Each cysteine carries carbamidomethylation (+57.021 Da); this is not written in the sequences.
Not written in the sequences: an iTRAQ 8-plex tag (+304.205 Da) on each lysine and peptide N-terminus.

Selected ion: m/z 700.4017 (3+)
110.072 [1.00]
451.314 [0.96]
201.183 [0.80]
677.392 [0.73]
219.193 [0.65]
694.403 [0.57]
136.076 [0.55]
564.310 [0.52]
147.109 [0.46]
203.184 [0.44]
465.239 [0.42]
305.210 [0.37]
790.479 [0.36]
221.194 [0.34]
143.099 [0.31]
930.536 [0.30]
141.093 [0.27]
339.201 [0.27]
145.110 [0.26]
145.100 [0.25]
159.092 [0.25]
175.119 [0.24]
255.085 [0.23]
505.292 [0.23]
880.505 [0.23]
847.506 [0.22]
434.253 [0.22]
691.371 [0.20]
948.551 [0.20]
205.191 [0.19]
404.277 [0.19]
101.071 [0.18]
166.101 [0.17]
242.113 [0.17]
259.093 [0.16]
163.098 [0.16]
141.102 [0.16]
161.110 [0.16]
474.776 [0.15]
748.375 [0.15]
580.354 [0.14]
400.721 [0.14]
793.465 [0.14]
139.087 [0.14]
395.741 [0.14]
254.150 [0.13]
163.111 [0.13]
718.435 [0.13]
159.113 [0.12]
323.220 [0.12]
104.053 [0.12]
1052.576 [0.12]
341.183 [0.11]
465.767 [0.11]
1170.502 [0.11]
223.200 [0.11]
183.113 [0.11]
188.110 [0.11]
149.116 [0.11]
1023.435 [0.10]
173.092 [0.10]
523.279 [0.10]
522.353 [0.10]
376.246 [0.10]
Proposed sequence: CVILGTVTASVNEK
Conf.: 0.99
Monoisotopic mass: 2098.1917 Da
Backbone bonds with an ion: 12 of 13
Neutral mass: 2098.183 Da
Peak assignments:
110.072 [1.00] [?]
451.314 [0.96] [y_1+]
201.183 [0.80] [?]
677.392 [0.73] [b_3+]
219.193 [0.65] [?]
694.403 [0.57] [y_3+]
136.076 [0.55] [?]
564.310 [0.52] [b_2+]
147.109 [0.46] [?]
203.184 [0.44] [?]
465.239 [0.42] [b_1+]
305.210 [0.37] [tag ion]
790.479 [0.36] [b_4+]
221.194 [0.34] [?]
143.099 [0.31] [?]
930.536 [0.30] [b_6-H2O+]
141.093 [0.27] [?]
339.201 [0.27] [?]
145.110 [0.26] [?]
145.100 [0.25] [?]
159.092 [0.25] [?]
175.119 [0.24] [?]
255.085 [0.23] [?]
505.292 [0.23] [?]
880.505 [0.23] [y_5+]
847.506 [0.22] [b_5+]
434.253 [0.22] [?]
691.371 [0.20] [?]
948.551 [0.20] [b_6+]
205.191 [0.19] [?]
404.277 [0.19] [?]
101.071 [0.18] [?]
166.101 [0.17] [?]
242.113 [0.17] [?]
259.093 [0.16] [?]
163.098 [0.16] [?]
141.102 [0.16] [?]
161.110 [0.16] [?]
474.776 [0.15] [?]
748.375 [0.15] [?]
580.354 [0.14] [y_2+]
400.721 [0.14] [?]
793.465 [0.14] [y_4+]
139.087 [0.14] [?]
395.741 [0.14] [?]
254.150 [0.13] [?]
163.111 [0.13] [?]
718.435 [0.13] [?]
159.113 [0.12] [?]
323.220 [0.12] [?]
104.053 [0.12] [?]
1052.576 [0.12] [y_7+]
341.183 [0.11] [?]
465.767 [0.11] [?]
1170.502 [0.11] [?]
223.200 [0.11] [?]
183.113 [0.11] [?]
188.110 [0.11] [?]
149.116 [0.11] [?]
1023.435 [0.10] [?]
173.092 [0.10] [?]
523.279 [0.10] [?]
522.353 [0.10] [?]
376.246 [0.10] [?]

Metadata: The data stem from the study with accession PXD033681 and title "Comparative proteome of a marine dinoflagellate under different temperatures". Taxon: Prorocentrum donghaiense. Sample conditions: material: cells; medium: K medium in filtered seawater (30 psu); itraq mix: 19, 22, 25 and 28 °C, two biological replicates each. For digestion, trypsin was used. The instrument was Q Exactive, and the fragmentation method was HCD.